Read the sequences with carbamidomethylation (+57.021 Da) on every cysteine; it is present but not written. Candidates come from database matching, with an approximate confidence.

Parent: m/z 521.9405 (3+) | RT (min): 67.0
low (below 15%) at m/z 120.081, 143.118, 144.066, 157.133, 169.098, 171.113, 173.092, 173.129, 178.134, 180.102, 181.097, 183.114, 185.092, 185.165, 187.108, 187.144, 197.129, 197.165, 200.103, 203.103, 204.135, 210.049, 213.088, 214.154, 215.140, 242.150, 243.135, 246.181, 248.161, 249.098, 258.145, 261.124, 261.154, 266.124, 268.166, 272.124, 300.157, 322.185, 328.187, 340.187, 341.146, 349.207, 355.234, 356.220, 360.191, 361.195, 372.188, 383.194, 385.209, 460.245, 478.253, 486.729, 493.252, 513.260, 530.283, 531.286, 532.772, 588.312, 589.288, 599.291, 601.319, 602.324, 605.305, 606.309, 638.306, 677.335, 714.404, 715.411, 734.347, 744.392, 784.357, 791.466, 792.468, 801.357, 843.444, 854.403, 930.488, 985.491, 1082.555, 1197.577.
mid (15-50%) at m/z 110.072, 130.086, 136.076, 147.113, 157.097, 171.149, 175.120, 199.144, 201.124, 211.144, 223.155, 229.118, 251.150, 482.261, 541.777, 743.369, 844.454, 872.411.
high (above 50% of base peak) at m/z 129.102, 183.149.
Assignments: 147.113 is y1 +K; 248.161 is y2 +T; 349.207 is y3 +T; 478.253 is y4 +E; 606.309 is y5 +Q; 743.369 is y6 +H; 372.188 is y6^2; 872.411 is y7 +E; 985.491 is y8 +L; 493.252 is y8^2; 1082.555 is y9 +P; 541.777 is y9^2; 1197.577 is y10 +D; 599.291 is y10^2; 677.335 is y12^2 +GV; 211.144 is b2 +PI; 268.166 is b3 +G; 482.261 is b5 +VD; 129.102 is y1-H2O; 130.086 is y1-NH3; 460.245 is y4-H2O; 589.288 is y5-NH3; 854.403 is y7-H2O; 532.772 is y9-H2O^2; 183.149 is a2; 143.118 is internal IG-CO; 157.097 is internal GV; 171.113 is internal IG; 185.092 is internal DP-CO; 203.103 is internal TT; 213.088 is internal DP; 215.140 is internal LE-CO; 243.135 is internal LE; 266.124 is internal HQ; 272.124 is internal GVD; 340.187 is internal PLE; 385.209 is internal IGVD; 605.305 is internal PLEHQ; 734.347 is internal PLEHQE; 110.072 is immonium H
Putative peptide: PIGVDPLEHQETTK (prob. 0.99)
PTMs: none
Chemical formula: C68H110N18O24
Mass error: +3.6 ppm
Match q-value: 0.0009
Protein match: Insulin-degrading enzyme (CELE_F44E7.4, O16249)
Order not fixed by the main ion series: P1-I2

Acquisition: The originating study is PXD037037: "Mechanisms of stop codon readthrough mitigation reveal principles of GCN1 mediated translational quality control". Species listed for the study: Caenorhabditis elegans and Homo sapiens. The protease used was trypsin. Precursors were fragmented using HCD; instrument: Q Exactive HF.